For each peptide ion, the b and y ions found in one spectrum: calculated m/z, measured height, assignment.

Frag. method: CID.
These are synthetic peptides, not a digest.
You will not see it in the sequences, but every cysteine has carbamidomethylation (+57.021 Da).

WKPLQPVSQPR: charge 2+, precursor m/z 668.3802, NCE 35
272.172 , 1 (y2+)
315.182 , 10 (b2+)
327.192 , 1 (b5++)
342.195 , 1 (y6++)
400.230 , 1 (y3+)
406.225 , 1 (y7++)
412.234 , 1 (b3+)
425.253 , 1 (b7++)
462.767 , 1 (y8++)
487.262 , 2 (y4+)
511.293 , 21 (y9++)
525.318 , 1 (b4+)
532.798 , 1 (b9++)
575.341 , 4 (y10++)
581.324 , 1 (b10++)
586.331 , 1 (y5+)
653.377 , 6 (b5+)
683.383 , 26 (y6+)
750.430 , 1 (b6+)
811.442 , 6 (y7+)
849.498 , 1 (b7+)
924.526 , 2 (y8+)
936.530 , 1 (b8+)
1021.579 , 100 (y9+)
1064.589 , 1 (b9+)
1161.641 , 1 (b10+)

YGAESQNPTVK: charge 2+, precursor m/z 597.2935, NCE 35
221.092 , 21 (b2+)
246.181 , 3 (y2+)
292.129 , 20 (b3+)
347.229 , 3 (y3+)
387.211 , 2 (y7++)
421.172 , 31 (b4+)
444.282 , 62 (y4+)
451.733 , 1 (y8++)
487.251 , 19 (y9++)
508.204 , 7 (b5+)
515.762 , 5 (y10++)
558.325 , 41 (y5+)
636.262 , 10 (b6+)
686.383 , 31 (y6+)
750.305 , 22 (b7+)
773.415 , 100 (y7+)
847.358 , 2 (b8+)
902.458 , 46 (y8+)
948.406 , 4 (b9+)
973.495 , 17 (y9+)
1030.516 , 20 (y10+)
1047.474 , 21 (b10+)

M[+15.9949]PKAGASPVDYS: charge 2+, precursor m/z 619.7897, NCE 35
245.095 , 2 (b2+)
269.113 , 12 (y2+)
286.647 , 1 (b6++)
330.163 , 1 (b7++)
373.190 , 2 (b3+)
378.689 , 2 (b8++)
384.140 , 4 (y3+)
428.223 , 4 (b9++)
444.228 , 2 (b4+)
483.209 , 1 (y4+)
485.737 , 61 (b10++)
501.249 , 1 (b5+)
546.272 , 3 (y11++)
567.268 , 100 (b11++)
572.286 , 7 (b6+)
580.261 , 23 (y5+)
659.318 , 21 (b7+)
667.293 , 6 (y6+)
738.330 , 1 (y7+)
756.371 , 1 (b8+)
795.352 , 1 (y8+)
855.439 , 24 (b9+)
866.389 , 2 (y9+)
970.466 , 35 (b10+)
994.484 , 2 (y10+)
1091.537 , 1 (y11+)
1133.530 , 1 (b11+)

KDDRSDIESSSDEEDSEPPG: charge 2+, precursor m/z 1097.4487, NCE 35
359.156 , 3 (b3+)
399.187 , 1 (y4+)
486.219 , 1 (y5+)
515.257 , 1 (b4+)
567.257 , 1 (b10++)
601.246 , 1 (y6+)
602.289 , 1 (b5+)
610.773 , 1 (b11++)
717.316 , 15 (b6+)
730.289 , 2 (y7+)
732.808 , 1 (b13++)
797.329 , 2 (b14++)
830.400 , 9 (b7+)
854.843 , 13 (b15++)
859.332 , 3 (y8+)
898.359 , 5 (b16++)
959.443 , 20 (b8+)
962.880 , 37 (b17++)
974.359 , 1 (y9+)
975.888 , 1 (y18++)
1011.406 , 31 (b18++)
1033.401 , 12 (y19++)
1046.475 , 4 (b9+)
1059.933 , 5 (b19++)
1061.391 , 4 (y10+)
1133.507 , 2 (b10+)
1148.423 , 1 (y11+)
1220.539 , 3 (b11+)
1235.455 , 3 (y12+)
1335.566 , 26 (b12+)
1364.497 , 2 (y13+)
1464.609 , 8 (b13+)
1477.581 , 2 (y14+)
1592.608 , 1 (y15+)
1593.651 , 4 (b14+)
1708.678 , 22 (b15+)
1795.710 , 3 (b16+)
1835.741 , 5 (y17+)
1924.753 , 100 (b17+)
1950.768 , 9 (y18+)

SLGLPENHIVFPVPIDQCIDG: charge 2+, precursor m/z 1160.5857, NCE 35
464.181 , 1 (y4+)
468.282 , 1 (b5+)
530.793 , 1 (b10++)
592.240 , 5 (y5+)
597.324 , 1 (b6+)
702.388 , 1 (b13++)
707.266 , 5 (y6+)
750.914 , 1 (b14++)
805.406 , 1 (y14++)
820.351 , 5 (y7+)
848.426 , 4 (b8+)
862.427 , 1 (y15++)
864.970 , 1 (b16++)
917.403 , 100 (y8+)
961.510 , 9 (b9+)
975.475 , 40 (y17++)
1009.014 , 11 (b18++)
1016.472 , 4 (y9+)
1032.017 , 4 (y18++)
1060.528 , 93 (y19++)
1060.579 , 93 (b10+)
1113.525 , 46 (y10+)
1123.070 , 14 (b20++)
1207.647 , 55 (b11+)
1260.593 , 72 (y11+)
1304.700 , 2 (b12+)
1359.661 , 9 (y12+)
1403.768 , 98 (b13+)
1472.745 , 3 (y13+)
1500.821 , 4 (b14+)
1609.804 , 1 (y14+)
1613.905 , 24 (b15+)
1723.847 , 3 (y15+)
1728.932 , 10 (b16+)
1852.890 , 1 (y16+)
1856.990 , 3 (b17+)
1949.943 , 5 (y17+)

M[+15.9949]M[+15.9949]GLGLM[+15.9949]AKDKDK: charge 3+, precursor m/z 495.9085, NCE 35
147.113 , 3 (y1+)
253.134 , 1 (y4++)
262.140 , 4 (y2+)
295.078 , 23 (b2+)
317.182 , 1 (y5++)
352.100 , 5 (b3+)
390.235 , 10 (y3+)
426.218 , 19 (y7++)
465.184 , 9 (b4+)
482.760 , 17 (y8++)
491.232 , 2 (b9++)
505.262 , 4 (y4+)
511.271 , 48 (y9++)
522.205 , 2 (b5+)
548.745 , 15 (b10++)
567.813 , 41 (y10++)
596.324 , 100 (y11++)
612.793 , 6 (b11++)
633.357 , 5 (y5+)
635.289 , 6 (b6+)
669.841 , 56 (y12++)
670.306 , 56 (b12++)
704.394 , 6 (y6+)
782.325 , 1 (b7+)
851.429 , 1 (y7+)
853.362 , 3 (b8+)
964.513 , 1 (y8+)
981.457 , 1 (b9+)
1021.535 , 1 (y9+)
1096.484 , 1 (b10+)

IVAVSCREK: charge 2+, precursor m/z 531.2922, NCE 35
213.160 , 27 (b2+)
276.155 , 5 (y2+)
284.197 , 24 (b3+)
340.163 , 3 (y5++)
383.265 , 7 (b4+)
389.697 , 14 (y6++)
393.718 , 5 (b7++)
425.216 , 100 (y7++)
432.257 , 7 (y3+)
458.239 , 11 (b8++)
470.297 , 4 (b5+)
474.750 , 27 (y8++)
592.287 , 20 (y4+)
630.328 , 3 (b6+)
679.319 , 72 (y5+)
778.388 , 30 (y6+)
786.429 , 5 (b7+)
849.425 , 86 (y7+)
915.472 , 17 (b8+)
948.493 , 1 (y8+)

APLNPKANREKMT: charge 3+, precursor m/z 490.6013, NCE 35
169.097 , 5 (b2+)
190.104 , 1 (y3++)
251.106 , 3 (y2+)
282.181 , 3 (b3+)
311.190 , 1 (b6++)
332.676 , 1 (y5++)
379.201 , 5 (y3+)
396.224 , 8 (b4+)
508.244 , 1 (y4+)
537.790 , 38 (y9++)
546.301 , 2 (b10++)
594.811 , 59 (y10++)
610.349 , 20 (b11++)
621.372 , 2 (b6+)
651.353 , 100 (y11++)
664.345 , 3 (y5+)
675.869 , 28 (b12++)
699.880 , 44 (y12++)
778.388 , 2 (y6+)
849.425 , 3 (y7+)
977.520 , 1 (y8+)
1074.572 , 1 (y9+)
1091.596 , 1 (b10+)

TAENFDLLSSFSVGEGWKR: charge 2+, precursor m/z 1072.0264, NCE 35
302.135 , 1 (b3+)
303.214 , 1 (y2+)
416.178 , 3 (b4+)
489.293 , 6 (y3+)
533.277 , 1 (y9++)
546.315 , 27 (y4+)
563.246 , 5 (b5+)
620.309 , 2 (y11++)
675.357 , 6 (y5+)
678.273 , 9 (b6+)
732.379 , 50 (y6+)
733.394 , 33 (y13++)
790.907 , 2 (y14++)
791.357 , 10 (b7+)
831.447 , 18 (y7+)
904.441 , 9 (b8+)
918.479 , 39 (y8+)
984.971 , 1 (b18++)
985.984 , 21 (y17++)
991.473 , 5 (b9+)
1065.548 , 10 (y9+)
1078.505 , 1 (b10+)
1152.580 , 42 (y10+)
1225.573 , 2 (b11+)
1239.612 , 100 (y11+)
1312.606 , 1 (b12+)
1352.696 , 43 (y12+)
1411.674 , 2 (b13+)
1465.780 , 33 (y13+)
1468.695 , 2 (b14+)
1580.807 , 16 (y14+)
1597.738 , 1 (b15+)
1654.760 , 1 (b16+)
1727.875 , 2 (y15+)
1840.839 , 1 (b17+)
1841.918 , 2 (y16+)
1968.934 , 1 (b18+)
1970.961 , 1 (y17+)

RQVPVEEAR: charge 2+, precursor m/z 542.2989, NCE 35
175.119 , 19 (y1+)
241.148 , 4 (b4++)
246.156 , 65 (y2+)
252.624 , 1 (y4++)
285.167 , 8 (b2+)
290.682 , 1 (b5++)
302.158 , 1 (y5++)
350.685 , 2 (y6++)
355.203 , 2 (b6++)
375.199 , 44 (y3+)
384.235 , 27 (b3+)
400.219 , 1 (y7++)
419.725 , 5 (b7++)
455.243 , 6 (b8++)
464.248 , 1 (y8++)
481.288 , 2 (b4+)
504.241 , 6 (y4+)
580.357 , 20 (b5+)
603.310 , 2 (y5+)
700.362 , 51 (y6+)
709.399 , 73 (b6+)
799.431 , 28 (y7+)
838.442 , 100 (b7+)
909.479 , 47 (b8+)
927.489 , 41 (y8+)

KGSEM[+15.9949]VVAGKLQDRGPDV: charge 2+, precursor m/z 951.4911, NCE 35
330.166 , 1 (y3+)
387.187 , 1 (y4+)
543.289 , 15 (y5+)
549.234 , 1 (b5+)
558.808 , 1 (b11++)
648.302 , 1 (b6+)
658.315 , 5 (y6+)
677.378 , 1 (y13++)
747.371 , 5 (b7+)
750.896 , 1 (y14++)
758.401 , 3 (b14++)
786.374 , 3 (y7+)
815.417 , 1 (y15++)
818.408 , 2 (b8+)
835.438 , 2 (b16++)
875.429 , 2 (b9+)
887.444 , 19 (y17++)
892.952 , 100 (b17++)
899.458 , 7 (y8+)
1003.524 , 3 (b10+)
1027.553 , 1 (y9+)
1084.575 , 11 (y10+)
1155.612 , 13 (y11+)
1244.667 , 2 (b12+)
1254.680 , 6 (y12+)
1359.694 , 11 (b13+)
1500.784 , 2 (y14+)
1515.795 , 1 (b14+)
1629.827 , 1 (y15+)

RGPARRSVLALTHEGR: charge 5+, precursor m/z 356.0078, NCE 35
156.095 , 1 (b3++)
166.752 , 1 (y4+++)
175.119 , 11 (y1+)
180.112 , 1 (b5+++)
181.095 , 1 (y3++)
200.435 , 1 (y5+++)
214.130 , 3 (b2+)
232.140 , 52 (y2+)
232.146 , 52 (b6+++)
238.129 , 1 (y6+++)
249.625 , 30 (y4++)
261.156 , 6 (b7+++)
269.664 , 3 (b5++)
294.179 , 2 (b8+++)
299.503 , 4 (y8+++)
300.148 , 6 (y5++)
311.183 , 4 (b3+)
331.874 , 12 (b9+++)
332.526 , 5 (y9+++)
347.715 , 100 (b6++)
355.553 , 1 (b10+++)
356.690 , 1 (y6++)
361.183 , 46 (y3+)
361.537 , 46 (y10+++)
391.231 , 3 (b7++)
392.209 , 11 (y7++)
393.247 , 66 (b11+++)
426.930 , 63 (b12+++)
440.765 , 24 (b8++)
448.751 , 10 (y8++)
465.604 , 1 (y12+++)
472.616 , 14 (b13+++)
489.283 , 8 (y13+++)
497.307 , 5 (b9++)
498.242 , 20 (y4+)
498.285 , 20 (y9++)
515.630 , 2 (b14+++)
521.634 , 1 (y14+++)
532.825 , 14 (b10++)
538.321 , 1 (b5+)
541.801 , 1 (y10++)
589.367 , 14 (b11++)
599.290 , 5 (y5+)
639.891 , 1 (b12++)
712.374 , 1 (y6+)
733.421 , 1 (y13++)
783.411 , 1 (y7+)
896.495 , 1 (y8+)

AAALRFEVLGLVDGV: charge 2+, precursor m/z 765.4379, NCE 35
290.135 , 8 (y3+)
327.203 , 1 (b4+)
389.203 , 22 (y4+)
483.304 , 9 (b5+)
486.287 , 1 (b9++)
502.287 , 8 (y5+)
514.798 , 16 (b10++)
559.309 , 39 (y6+)
571.340 , 87 (b11++)
602.340 , 4 (y11++)
620.874 , 67 (b12++)
630.372 , 11 (b6+)
658.882 , 5 (y12++)
672.393 , 59 (y7+)
678.388 , 52 (b13++)
694.401 , 6 (y13++)
706.898 , 55 (b14++)
729.919 , 3 (y14++)
759.415 , 9 (b7+)
771.461 , 2 (y8+)
858.483 , 74 (b8+)
900.504 , 4 (y9+)
971.567 , 88 (b9+)
1028.589 , 29 (b10+)
1047.572 , 6 (y10+)
1141.673 , 100 (b11+)
1203.673 , 3 (y11+)
1240.741 , 32 (b12+)
1316.757 , 1 (y12+)
1387.794 , 1 (y13+)
1412.790 , 1 (b14+)

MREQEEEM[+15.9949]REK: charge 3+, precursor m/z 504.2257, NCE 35
273.129 , 11 (b4++)
276.155 , 5 (y2+)
288.149 , 14 (b2+)
290.150 , 15 (y4++)
337.650 , 9 (b5++)
354.671 , 22 (y5++)
419.192 , 27 (y6++)
432.257 , 6 (y3+)
466.693 , 26 (b7++)
545.250 , 40 (b4+)
547.743 , 13 (y8++)
579.292 , 29 (y4+)
618.261 , 31 (b9++)
674.293 , 85 (b5+)
682.782 , 100 (b10++)
690.315 , 27 (y10++)
803.335 , 52 (b6+)
837.377 , 14 (y6+)
932.378 , 14 (b7+)